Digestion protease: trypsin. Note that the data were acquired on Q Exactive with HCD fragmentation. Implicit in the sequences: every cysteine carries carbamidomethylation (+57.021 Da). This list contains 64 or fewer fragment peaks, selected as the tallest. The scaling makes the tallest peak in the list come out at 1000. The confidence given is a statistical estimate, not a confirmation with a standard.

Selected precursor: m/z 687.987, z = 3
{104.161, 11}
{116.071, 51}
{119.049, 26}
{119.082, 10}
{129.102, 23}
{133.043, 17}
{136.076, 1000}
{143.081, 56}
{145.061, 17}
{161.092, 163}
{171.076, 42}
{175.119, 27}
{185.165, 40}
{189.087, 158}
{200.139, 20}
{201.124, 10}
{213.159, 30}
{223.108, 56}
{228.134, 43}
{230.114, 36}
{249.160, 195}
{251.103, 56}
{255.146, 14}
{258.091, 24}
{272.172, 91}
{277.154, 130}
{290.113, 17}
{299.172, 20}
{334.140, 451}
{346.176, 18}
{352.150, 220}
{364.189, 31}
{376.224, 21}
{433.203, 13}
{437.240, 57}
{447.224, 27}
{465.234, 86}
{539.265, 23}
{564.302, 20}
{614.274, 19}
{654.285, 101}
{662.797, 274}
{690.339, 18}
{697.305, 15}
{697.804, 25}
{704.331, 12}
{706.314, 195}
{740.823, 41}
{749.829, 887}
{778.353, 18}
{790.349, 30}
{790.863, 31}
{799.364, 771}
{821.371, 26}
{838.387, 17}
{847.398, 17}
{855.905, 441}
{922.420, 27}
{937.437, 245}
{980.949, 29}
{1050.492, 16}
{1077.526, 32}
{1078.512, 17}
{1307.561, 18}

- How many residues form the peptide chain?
  Its length is 17 residues.

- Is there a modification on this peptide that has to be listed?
  The answer is no.

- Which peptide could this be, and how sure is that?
  TSYLVSSPCQTSCYRPR, probability 99%

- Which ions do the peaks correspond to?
  175.119 → y1
272.172 → y2
614.274 → y9^2
662.797 → y10^2
706.314 → y11^2
749.829 → y12^2
799.364 → y13^2
855.905 → y14^2
937.437 → y15^2
980.949 → y16^2
189.087 → b2
352.150 → b3
465.234 → b4
564.302 → b5
255.146 → y2-17
821.371 → y6-17
922.420 → y7-17
1307.561 → y10-17
654.285 → y10-17^2
697.305 → y11-18^2
697.804 → y11-17^2
740.823 → y12-18^2
847.398 → y14-17^2
171.076 → b2-18
334.140 → b3-18
447.224 → b4-18
161.092 → a2
437.240 → a4
185.165 → internal LV-28
213.159 → internal LV
223.108 → internal SY-28
230.114 → internal QT
249.160 → internal YL-28
251.103 → internal SY
258.091 → internal PC
277.154 → internal YL
346.176 → internal SYL-18
364.189 → internal SYL
376.224 → internal YLV
133.043 → C(cam) immonium
136.076 → Y immonium

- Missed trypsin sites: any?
  None present.